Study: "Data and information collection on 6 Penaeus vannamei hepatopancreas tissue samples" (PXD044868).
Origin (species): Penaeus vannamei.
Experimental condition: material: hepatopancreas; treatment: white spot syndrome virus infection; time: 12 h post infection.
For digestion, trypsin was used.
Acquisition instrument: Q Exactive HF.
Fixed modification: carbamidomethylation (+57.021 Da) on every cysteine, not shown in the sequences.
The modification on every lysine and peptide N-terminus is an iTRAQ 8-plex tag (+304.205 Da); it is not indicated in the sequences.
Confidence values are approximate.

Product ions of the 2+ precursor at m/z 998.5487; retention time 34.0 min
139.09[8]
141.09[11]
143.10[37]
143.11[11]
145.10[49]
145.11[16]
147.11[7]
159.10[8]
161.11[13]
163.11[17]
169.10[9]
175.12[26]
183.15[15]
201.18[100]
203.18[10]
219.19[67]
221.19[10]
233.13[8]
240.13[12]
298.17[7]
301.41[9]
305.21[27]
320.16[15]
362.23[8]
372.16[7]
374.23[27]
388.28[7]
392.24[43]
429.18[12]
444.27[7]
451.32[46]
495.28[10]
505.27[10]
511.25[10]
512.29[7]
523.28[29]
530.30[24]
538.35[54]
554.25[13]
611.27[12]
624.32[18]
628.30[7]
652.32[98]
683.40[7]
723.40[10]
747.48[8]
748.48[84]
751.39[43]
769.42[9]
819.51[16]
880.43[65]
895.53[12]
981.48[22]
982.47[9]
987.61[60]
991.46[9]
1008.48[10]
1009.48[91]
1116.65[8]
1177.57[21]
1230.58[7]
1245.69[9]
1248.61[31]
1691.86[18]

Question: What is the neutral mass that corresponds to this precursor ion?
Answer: The expression (m/z − 1.00728) × 2 evaluates to 1995.083 Da.

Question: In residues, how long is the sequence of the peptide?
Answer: Residues: 13.

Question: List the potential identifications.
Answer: SMEVEEPAAPISK
Certainty: 99%

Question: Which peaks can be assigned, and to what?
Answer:
169.10	internal PA
240.13	internal PAA
298.17	internal PIS
305.21	cleaved tag
392.24	b1
451.32	y1
495.28	a2
505.27	b2-H2O
523.28	b2
538.35	y2
624.32	a3
652.32	b3
723.40	a4
748.48	y4
751.39	b4
819.51	y5
880.43	b5
981.48	a6
987.61	y7
991.46	b6-H2O
1009.48	b6
1116.65	y8
1177.57	b8
1230.58	b9-H2O
1245.69	y9
1248.61	b9

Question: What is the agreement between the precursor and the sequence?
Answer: The theoretical m/z is 998.5477, which gives an error of +1.0 ppm.